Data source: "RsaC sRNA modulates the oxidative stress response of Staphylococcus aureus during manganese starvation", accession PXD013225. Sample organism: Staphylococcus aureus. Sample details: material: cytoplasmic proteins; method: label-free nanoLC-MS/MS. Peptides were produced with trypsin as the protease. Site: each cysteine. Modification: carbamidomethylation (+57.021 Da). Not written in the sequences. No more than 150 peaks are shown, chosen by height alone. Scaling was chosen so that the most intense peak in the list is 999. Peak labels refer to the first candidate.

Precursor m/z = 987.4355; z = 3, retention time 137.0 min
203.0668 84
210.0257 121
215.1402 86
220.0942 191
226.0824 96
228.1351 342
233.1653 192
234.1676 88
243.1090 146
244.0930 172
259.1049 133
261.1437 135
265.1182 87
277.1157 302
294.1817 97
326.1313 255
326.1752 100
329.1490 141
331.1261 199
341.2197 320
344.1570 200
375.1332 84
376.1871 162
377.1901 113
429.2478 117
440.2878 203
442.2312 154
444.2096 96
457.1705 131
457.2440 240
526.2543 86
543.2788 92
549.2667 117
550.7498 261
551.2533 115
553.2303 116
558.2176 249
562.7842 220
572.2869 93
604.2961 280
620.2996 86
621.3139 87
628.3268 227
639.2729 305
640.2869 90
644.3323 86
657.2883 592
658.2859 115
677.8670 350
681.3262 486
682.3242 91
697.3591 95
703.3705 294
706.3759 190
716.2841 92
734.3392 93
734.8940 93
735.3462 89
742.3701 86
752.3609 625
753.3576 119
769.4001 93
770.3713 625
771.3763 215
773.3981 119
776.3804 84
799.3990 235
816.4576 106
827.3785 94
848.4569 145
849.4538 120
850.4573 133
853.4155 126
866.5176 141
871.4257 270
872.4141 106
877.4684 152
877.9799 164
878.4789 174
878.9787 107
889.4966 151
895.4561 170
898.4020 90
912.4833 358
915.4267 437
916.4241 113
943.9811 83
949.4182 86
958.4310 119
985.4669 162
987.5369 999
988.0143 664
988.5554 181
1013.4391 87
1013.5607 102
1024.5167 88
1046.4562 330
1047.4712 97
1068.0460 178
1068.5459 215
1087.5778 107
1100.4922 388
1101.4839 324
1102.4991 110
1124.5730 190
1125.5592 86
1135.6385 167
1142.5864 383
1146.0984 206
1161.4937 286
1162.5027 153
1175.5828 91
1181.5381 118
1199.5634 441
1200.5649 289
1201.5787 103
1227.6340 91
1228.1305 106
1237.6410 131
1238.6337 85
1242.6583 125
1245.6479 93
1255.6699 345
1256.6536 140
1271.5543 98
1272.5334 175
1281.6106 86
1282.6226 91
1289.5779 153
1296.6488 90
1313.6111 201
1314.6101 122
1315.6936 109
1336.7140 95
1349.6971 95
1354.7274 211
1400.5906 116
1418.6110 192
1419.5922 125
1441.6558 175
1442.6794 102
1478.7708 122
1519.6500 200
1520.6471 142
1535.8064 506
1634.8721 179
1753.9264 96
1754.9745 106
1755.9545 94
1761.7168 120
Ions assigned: 203.0668: y2-NH3; 215.1402: int LT; 220.0942: y2; 243.1090: int NQ; 244.0930: int QD; 259.1049: y3-H2O; 277.1157: y3; 326.1313: b3; 329.1490: b6 2+; 331.1261: int TND; 344.1570: int NQT; 375.1332: int QDM; 444.2096: int LTND; 457.1705: b4; 550.7498: b10 2+; 551.2533: b10 2+ M+1; 553.2303: y5; 558.2176: b5; 639.2729: b6-H2O; 657.2883: b6; 658.2859: b6 M+1; 681.3262: y6; 682.3242: y6 M+1; 734.3392: y7-H2O; 735.3462: y7-H2O M+1; 752.3609: y7; 753.3576: y7 M+1; 770.3713: b7; 771.3763: b7 M+1; 827.3785: b15-H2O 2+; 853.4155: b8-H2O; 871.4257: b8; 898.4020: y8-NH3; 915.4267: y8; 916.4241: y8 M+1; 949.4182: b17-NH3 2+; 985.4669: b9; 1046.4562: y9; 1100.4922: b10; 1161.4937: y10; 1162.5027: y10 M+1; 1181.5381: b11-H2O; 1199.5634: b11; 1200.5649: b11 M+1; 1201.5787: b11 M+2; 1271.5543: y11-H2O; 1272.5334: y11-NH3; 1313.6111: b12; 1314.6101: b12 M+1; 1400.5906: y12-H2O; 1418.6110: y12; 1441.6558: b13; 1519.6500: y13; 1520.6471: y13 M+1
Peptide candidates:
1. MGHMTVLTNDVNQTEQDMYAKFEGSN [firm, 99%]
Mods: none | Explained intensity: 42% | Taxon: Staphylococcus aureus | Neutral mass: 2959.285 Da | Stretches of unproven order: M1-H3, E15-Q16, F22-E23, S25-N26